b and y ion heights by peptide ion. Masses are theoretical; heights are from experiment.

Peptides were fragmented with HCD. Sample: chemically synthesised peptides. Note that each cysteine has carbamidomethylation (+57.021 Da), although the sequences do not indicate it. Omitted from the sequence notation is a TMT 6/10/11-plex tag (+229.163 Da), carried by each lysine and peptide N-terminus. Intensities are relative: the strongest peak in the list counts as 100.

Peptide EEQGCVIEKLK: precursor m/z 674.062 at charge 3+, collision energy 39
359.2128 69 b1
376.2757 100 y1
423.8125 54 y3^2+
488.2554 60 b2
488.3338 32 y4^2+
489.3598 59 y2
544.8758 37 y5^2+
594.4100 16 y6^2+
616.3140 42 b3
673.3354 28 b4
702.9361 33 y8^2+
766.4131 46 b9^2+
766.9654 35 y9^2+
822.9552 21 b10^2+
831.4866 40 y10^2+
833.3661 50 b5
846.6177 21 y3
975.6603 27 y4
1045.5186 18 b7
1088.7444 14 y5
1174.5612 14 b8
1187.8127 3 y6

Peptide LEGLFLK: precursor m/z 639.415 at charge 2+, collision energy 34
343.2543 92 b1
376.2757 100 y1
472.2969 92 b2
489.3598 55 y2
529.3184 37 b3
636.4282 80 y3
642.4024 70 b4
749.5123 17 y4
789.4708 49 b5
806.5338 67 y5
902.5549 29 b6
935.5764 51 y6

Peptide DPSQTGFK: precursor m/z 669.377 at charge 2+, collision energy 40
345.1971 100 b1
376.2757 30 y1
442.2499 3 b2
497.2820 2 y7^2+
523.3442 10 y2
529.2819 6 b3
580.3656 25 y3
657.3405 11 b4
681.4133 19 y4
758.3882 6 b5
809.4719 5 y5
815.4097 5 b6
896.5039 7 y6
962.4781 3 b7
993.5566 42 y7

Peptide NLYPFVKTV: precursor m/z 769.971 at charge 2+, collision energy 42
344.2131 100 b1
457.2972 68 b2
576.3918 21 y3
620.3605 39 b3
660.9077 3 b7^2+
675.4603 9 y4
717.4133 2 b4
822.5287 4 y5
864.4817 8 b5
919.5814 24 y6
963.5501 3 b6
1082.6448 4 y7

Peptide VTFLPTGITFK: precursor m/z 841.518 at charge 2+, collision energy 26
329.2386 32 b1
376.2757 13 y1
430.2863 16 b2
496.8026 3 y7^2+
523.3442 9 y2
553.3445 2 y8^2+
577.3547 32 b3
624.3918 15 y3
690.4388 95 b4
737.4759 3 y4
787.4915 2 b5
794.4974 7 y5
888.5392 4 b6
895.5450 4 y6
945.5607 3 b7
992.5978 100 y7
1058.6448 8 b8
1105.6819 15 y8
1159.6924 4 b9
1252.7502 8 y9
1306.7609 3 b10
1353.7980 21 y10

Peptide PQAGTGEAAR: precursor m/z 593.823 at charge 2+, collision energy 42
175.1190 100 y1
317.1932 48 y3
455.2816 34 b2
526.3187 12 b3
583.3401 16 b4
661.3264 26 y7
684.3878 16 b5
732.3635 23 y8
741.4092 35 b6
870.4518 64 b7
941.4890 24 b8

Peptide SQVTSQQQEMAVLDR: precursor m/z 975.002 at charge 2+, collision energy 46
175.1190 100 y1
290.1459 8 y2
317.2022 56 b1
403.2299 6 y3
445.2608 71 b2
502.2984 4 y4
544.3292 37 b3
573.3355 7 y5
645.3769 29 b4
704.3760 10 y6
732.4089 15 b5
860.4675 15 b6
961.4772 2 y8
988.5261 8 b7
1089.5358 2 y9
1116.5847 1 b8
1245.6273 1 b9

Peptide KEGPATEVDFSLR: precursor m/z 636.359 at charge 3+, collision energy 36
175.1190 32 y1
288.2030 4 y2
294.2177 6 b1^2+
358.7390 30 b2^2+
375.2350 3 y3
387.2497 22 b3^2+
435.7761 7 b4^2+
471.2946 18 b5^2+
521.8185 14 b6^2+
522.3035 76 y4
586.3398 43 b7^2+
587.4281 3 b1
635.8740 29 b8^2+
637.3304 8 y5
693.3875 100 b9^2+
716.4707 3 b2
736.3988 10 y6
766.9217 10 b10^2+
773.4922 2 b3
810.4377 8 b11^2+
865.4414 6 y7
866.9797 6 b12^2+
941.5820 2 b5
966.4891 7 y8
1037.5262 3 y9
1134.5790 3 y10
1191.6005 6 y11
1320.6431 2 y12

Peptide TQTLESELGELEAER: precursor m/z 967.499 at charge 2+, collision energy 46
175.1190 100 y1
304.1616 10 y2
331.2179 54 b1
375.1987 42 y3
459.2765 50 b2
504.2412 8 y4
560.3242 57 b3
617.3253 23 y5
673.4082 31 b4
746.3679 3 y6
802.4508 35 b5
889.4828 18 b6
916.4734 13 y8
1018.5255 22 b7
1045.5160 3 y9
1131.6095 4 b8
1132.5481 10 y10
1188.6310 3 b9
1261.5907 2 y11
1317.6736 2 b10
1374.6747 2 y12
1475.7224 1 y13

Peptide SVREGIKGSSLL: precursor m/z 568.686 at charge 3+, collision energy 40
132.1019 70 y1
245.1860 40 y2
286.6895 54 b3^2+
317.2022 49 b1
351.2108 16 b4^2+
379.7216 16 b5^2+
416.2707 54 b2
417.2683 7 y6^2+
476.2715 7 y5
502.3211 19 y8^2+
644.8929 16 y10^2+
686.9193 35 b9^2+
694.4271 100 y11^2+
701.4144 14 b4
730.4353 39 b10^2+
758.4358 16 b5
786.9773 9 b11^2+
833.5294 28 y6
871.5199 40 b6
946.6135 7 y7
1003.6349 26 y8
1132.6775 16 y9